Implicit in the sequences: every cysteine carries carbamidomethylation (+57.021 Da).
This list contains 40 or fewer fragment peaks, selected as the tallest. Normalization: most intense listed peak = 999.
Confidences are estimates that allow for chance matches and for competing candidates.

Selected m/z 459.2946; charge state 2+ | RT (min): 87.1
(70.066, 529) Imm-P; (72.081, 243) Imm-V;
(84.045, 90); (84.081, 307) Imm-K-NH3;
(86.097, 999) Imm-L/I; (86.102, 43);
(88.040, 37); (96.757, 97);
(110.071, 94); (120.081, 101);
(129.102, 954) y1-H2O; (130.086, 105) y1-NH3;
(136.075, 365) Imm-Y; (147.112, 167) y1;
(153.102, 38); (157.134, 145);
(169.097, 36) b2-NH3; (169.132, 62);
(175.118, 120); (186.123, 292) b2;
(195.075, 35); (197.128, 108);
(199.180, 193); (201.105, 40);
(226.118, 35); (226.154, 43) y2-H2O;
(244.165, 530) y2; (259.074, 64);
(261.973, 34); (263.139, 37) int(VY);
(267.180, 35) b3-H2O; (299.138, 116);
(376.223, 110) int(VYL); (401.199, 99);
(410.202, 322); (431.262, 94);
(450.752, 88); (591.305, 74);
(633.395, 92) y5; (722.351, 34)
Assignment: GKVYLLPK - 0.95
PTMs: none; Formula: C45H76N10O10; Monoisotopic mass: 916.5746 Da; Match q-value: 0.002; Protein: Adenosylhomocysteinase (TRIADDRAFT_63278, B3RVD8); Location: 382-389; Neutral mass: 916.575 Da; Stretches of unproven order: G1-K2, Y4-L6

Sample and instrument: The sample was prepared from Trichoplax sp. H2. The sample: material: whole animals. Proteolysis was carried out with trypsin. Instrument used: Q Exactive. Fragmentation used: HCD.